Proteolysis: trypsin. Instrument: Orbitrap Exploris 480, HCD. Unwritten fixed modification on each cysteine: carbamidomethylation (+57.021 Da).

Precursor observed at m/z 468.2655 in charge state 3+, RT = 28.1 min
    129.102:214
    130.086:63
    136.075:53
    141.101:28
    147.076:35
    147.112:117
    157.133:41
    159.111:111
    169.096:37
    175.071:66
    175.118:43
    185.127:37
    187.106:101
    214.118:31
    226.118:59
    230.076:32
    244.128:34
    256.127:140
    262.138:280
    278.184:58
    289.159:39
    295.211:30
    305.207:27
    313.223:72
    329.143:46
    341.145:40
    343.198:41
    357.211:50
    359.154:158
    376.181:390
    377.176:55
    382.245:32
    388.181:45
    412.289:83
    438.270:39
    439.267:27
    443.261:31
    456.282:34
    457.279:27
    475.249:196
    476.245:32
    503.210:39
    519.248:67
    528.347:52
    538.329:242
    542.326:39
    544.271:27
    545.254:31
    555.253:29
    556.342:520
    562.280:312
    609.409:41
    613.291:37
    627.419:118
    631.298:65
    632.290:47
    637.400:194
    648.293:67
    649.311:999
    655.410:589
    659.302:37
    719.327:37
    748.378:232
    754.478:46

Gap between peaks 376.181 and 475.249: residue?
The gap comes to 99.068. The residue that fits is valine (V), residue mass 99.068.

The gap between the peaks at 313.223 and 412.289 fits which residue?
A residue mass of 99.068, that of valine (V), matches the observed gap of 99.066.

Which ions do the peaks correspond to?
649.31  y(6)
655.41  b(7)
556.34  b(6)
376.18  y(3)
562.28  y(5)
262.14  y(2)
538.33  b(6)-H2O
748.38  y(7)
129.10  y(1)-H2O
475.25  y(4)
637.40  b(7)-H2O
359.15  y(3)-NH3
627.42  a(7)
147.11  y(1)
159.11  internal SV-CO
187.11  internal SV
412.29  b(4)
313.22  b(3)
175.07  internal SS
631.30  y(6)-H2O
130.09  y(1)-NH3
528.35  a(6)
357.21  internal LVGS
632.29  y(6)-NH3
754.48  b(8)
329.14  internal VND
388.18  internal SSVN
157.13  internal AL-CO
343.20  internal VGSV
185.13  internal AL
169.10  internal SV-H2O
147.08  internal SS-CO
244.13  y(2)-H2O
230.08  internal ND
214.12  internal VN
545.25  y(5)-NH3
295.21  b(3)-H2O
544.27  y(5)-H2O

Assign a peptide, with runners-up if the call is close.
KALVGSVVSSVNDK - confident